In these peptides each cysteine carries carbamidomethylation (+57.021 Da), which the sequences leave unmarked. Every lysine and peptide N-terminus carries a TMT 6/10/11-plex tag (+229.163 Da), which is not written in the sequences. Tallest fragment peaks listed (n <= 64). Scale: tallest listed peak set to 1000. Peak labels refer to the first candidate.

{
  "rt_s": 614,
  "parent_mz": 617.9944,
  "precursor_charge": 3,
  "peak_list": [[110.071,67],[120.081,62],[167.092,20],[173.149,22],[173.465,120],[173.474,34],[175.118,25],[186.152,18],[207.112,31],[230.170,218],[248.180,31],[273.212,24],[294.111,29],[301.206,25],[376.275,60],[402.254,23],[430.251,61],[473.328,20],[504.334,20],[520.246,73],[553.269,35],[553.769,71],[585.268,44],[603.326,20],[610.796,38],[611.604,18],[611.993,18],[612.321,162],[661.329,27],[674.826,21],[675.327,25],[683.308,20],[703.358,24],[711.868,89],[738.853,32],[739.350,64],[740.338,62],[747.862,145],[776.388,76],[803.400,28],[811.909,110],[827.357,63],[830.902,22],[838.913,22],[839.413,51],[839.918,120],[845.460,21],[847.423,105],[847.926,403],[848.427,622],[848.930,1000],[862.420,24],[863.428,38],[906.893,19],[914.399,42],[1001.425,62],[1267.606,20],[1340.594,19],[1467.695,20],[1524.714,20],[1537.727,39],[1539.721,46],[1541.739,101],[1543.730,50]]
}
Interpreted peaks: none
Candidate: no confident match
Observed mass: 1850.961 Da

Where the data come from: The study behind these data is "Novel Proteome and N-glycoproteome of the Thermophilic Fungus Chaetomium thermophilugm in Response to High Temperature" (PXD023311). Sample origin: Thermochaetoides thermophila. Sample details: strain: CGMCC 3.17990; material: mycelium; medium: CCM medium; time: 3 days growth; temperature: 30, 50 and 55 °C mixed in one TMT set; fraction: 3. Proteins were subjected to digestion with trypsin. Precursors were fragmented using HCD; instrument: Q Exactive Plus.